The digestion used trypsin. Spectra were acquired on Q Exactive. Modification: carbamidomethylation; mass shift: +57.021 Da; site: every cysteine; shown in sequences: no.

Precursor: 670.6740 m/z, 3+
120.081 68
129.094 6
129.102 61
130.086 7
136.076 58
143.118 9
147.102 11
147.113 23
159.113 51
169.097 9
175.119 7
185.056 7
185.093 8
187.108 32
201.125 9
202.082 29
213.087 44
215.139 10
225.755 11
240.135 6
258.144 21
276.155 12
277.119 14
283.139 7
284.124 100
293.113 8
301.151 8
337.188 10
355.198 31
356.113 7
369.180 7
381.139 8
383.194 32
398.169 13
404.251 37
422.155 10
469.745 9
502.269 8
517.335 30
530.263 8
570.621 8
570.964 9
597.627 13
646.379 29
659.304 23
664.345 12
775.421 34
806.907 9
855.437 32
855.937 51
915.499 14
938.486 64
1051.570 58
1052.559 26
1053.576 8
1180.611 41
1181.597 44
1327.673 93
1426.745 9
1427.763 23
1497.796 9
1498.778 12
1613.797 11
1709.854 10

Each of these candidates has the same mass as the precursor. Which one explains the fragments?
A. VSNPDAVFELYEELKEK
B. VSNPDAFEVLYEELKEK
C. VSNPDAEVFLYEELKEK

The answer is A. Matches among the b and y ions: 19 for A, 16 for B and 16 for C.

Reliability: firm, 99%
Ion assignments: 147.11 is y1 | 276.16 is y2 | 404.25 is y3 | 517.34 is y4 | 646.38 is y5 | 775.42 is y6 | 938.49 is y7 | 469.75 is y7^2+ | 1051.57 is y8 | 1180.61 is y9 | 1327.67 is y10 | 664.35 is y10^2+ | 1426.75 is y11 | 1497.80 is y12 | 806.91 is y13^2+ | 1709.85 is y14 | 855.44 is y14^2+ | 187.11 is b2 | 301.15 is b3 | 129.10 is y1-H2O | 130.09 is y1-NH3 | 258.14 is y2-H2O | 169.10 is b2-H2O | 283.14 is b3-H2O | 284.12 is b3-NH3 | 159.11 is a2 | 185.09 is internal PD-CO | 202.08 is internal SN | 213.09 is internal PD | 277.12 is internal FE | 293.11 is internal YE | 383.19 is internal PDAV | 398.17 is internal NPDA | 422.16 is internal YEE | 530.26 is internal PDAVF | 659.30 is internal PDAVFE | 120.08 is immonium F | 136.08 is immonium Y | 855.94 is y14^2+ iso1